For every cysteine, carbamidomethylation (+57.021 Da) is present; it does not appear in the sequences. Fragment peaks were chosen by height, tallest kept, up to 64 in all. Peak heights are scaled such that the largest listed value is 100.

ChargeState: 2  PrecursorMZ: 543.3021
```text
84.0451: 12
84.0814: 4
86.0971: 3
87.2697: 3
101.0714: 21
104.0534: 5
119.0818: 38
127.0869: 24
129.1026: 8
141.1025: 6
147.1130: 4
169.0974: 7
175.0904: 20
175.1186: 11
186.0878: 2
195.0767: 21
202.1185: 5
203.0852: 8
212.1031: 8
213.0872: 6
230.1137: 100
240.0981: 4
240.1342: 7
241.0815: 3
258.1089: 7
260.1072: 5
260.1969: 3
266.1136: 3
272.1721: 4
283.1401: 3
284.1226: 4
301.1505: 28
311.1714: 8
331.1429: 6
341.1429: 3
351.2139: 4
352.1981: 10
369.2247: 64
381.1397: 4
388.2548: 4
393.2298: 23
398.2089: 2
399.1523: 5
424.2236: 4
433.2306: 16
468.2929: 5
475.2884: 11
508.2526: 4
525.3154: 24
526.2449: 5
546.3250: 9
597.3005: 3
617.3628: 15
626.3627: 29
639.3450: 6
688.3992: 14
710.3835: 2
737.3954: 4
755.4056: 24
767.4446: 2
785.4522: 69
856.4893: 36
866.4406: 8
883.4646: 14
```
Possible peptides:
- TQAPAAASQLK - 99%
Mods: none
Formula: C46H80N14O16
Calculated mass: 1084.5877 Da
Precursor error: +1.8 ppm
Intensity explained: 51%
Taxon: Segatella baroniae
Neutral mass: 1084.590 Da
Order not fixed by the main ion series: T1-Q2
Fragment ions: Q-NH3 immonium at 84.0451, K-NH3 immonium at 84.0814, L/I immonium at 86.0971, Q immonium at 101.0714, y1-H2O at 129.1026, AP-CO internal at 141.1025, y1 at 147.1130, AP internal at 169.0974, a2 at 202.1185, b2-H2O at 212.1031, b2-NH3 at 213.0872, b2 at 230.1137, APA internal at 240.1342, y2 at 260.1969, b3-H2O at 283.1401, b3-NH3 at 284.1226, b3 at 301.1505, APAA internal at 311.1714, y3 at 388.2548, y8^2 at 393.2298, y4 at 475.2884, y5 at 546.3250, y6 at 617.3628, y7 at 688.3992, y8-H2O at 767.4446, y8 at 785.4522, y9 at 856.4893
Likely interfering peptide: AMQETGVPPR, charge 2, m/z 543.27; its peaks: y1 at 175.1186, b2 at 203.0852, y2 at 272.1721, b3 at 331.1429, y3 at 369.2247, y4 at 468.2929, y5 at 525.3154, y6 at 626.3627, y7 at 755.4056, y8 at 883.4646

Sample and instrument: Sample source (organism): Segatella baroniae B14. Sample details: strain: B14; material: cells; medium: M2-B. The digesting enzyme was trypsin. These are HCD spectra acquired on Q Exactive HF.